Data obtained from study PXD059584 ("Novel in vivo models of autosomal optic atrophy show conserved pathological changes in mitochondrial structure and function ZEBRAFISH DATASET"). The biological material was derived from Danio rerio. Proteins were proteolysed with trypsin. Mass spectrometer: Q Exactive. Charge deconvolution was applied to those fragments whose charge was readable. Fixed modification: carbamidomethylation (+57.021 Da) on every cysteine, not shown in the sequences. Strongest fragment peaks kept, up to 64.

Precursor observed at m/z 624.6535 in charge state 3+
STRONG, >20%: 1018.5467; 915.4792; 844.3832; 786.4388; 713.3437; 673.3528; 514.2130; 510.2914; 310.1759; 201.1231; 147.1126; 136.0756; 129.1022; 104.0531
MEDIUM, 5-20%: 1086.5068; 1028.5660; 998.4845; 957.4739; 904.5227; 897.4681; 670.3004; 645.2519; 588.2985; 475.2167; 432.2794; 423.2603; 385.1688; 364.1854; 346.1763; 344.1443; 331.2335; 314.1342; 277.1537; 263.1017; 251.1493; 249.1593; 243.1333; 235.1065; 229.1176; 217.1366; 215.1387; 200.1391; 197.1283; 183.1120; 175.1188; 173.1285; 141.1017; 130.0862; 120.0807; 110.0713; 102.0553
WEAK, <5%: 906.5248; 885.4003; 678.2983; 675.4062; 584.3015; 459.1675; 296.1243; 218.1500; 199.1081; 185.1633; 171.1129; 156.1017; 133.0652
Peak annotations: y1 = 147.1126; y2 = 310.1759; y3 = 423.2603; y4 = 510.2914; y5 = 673.3528; y6 = 786.4388; y7 = 915.4792; y8 = 1028.5660; b2 = 200.1391; b6 = 584.3015; b7 = 713.3437; b8 = 844.3832; b9 = 957.4739; b10 = 1086.5068; y1-18 = 129.1022; y1-17 = 130.0862; y7-18 = 897.4681; b2-17 = 183.1120; internal PT-28 = 171.1129; internal SL-28 = 173.1285; internal PT = 199.1081; internal SL = 201.1231; internal LE-28 = 215.1387; internal LE = 243.1333; internal IY-28 = 249.1593; internal IY = 277.1537; internal PTD-18 = 296.1243; internal PTD = 314.1342; internal IYS-18 = 346.1763; internal IYS = 364.1854; internal PTDA = 385.1688; internal PTDAE = 514.2130; internal PTDAEM = 645.2519; imm(E) = 102.0553; imm(M) = 104.0531; imm(Y) = 136.0756
Call: AKPTDAEMLEIYSLYK (firm, 99%)
Mods: none | Chemical formula: C85H134N18O27S | Precursor error: +0.0 ppm | Matched intensity: 77% | Backbone bonds with an ion: 11 of 15 | Protein: Acyl-CoA-binding protein (dbi, Q6P5L2) | Location: 18-33 | Taxon: Danio rerio | Residues the ladder does not order: A1-K2, P3-A6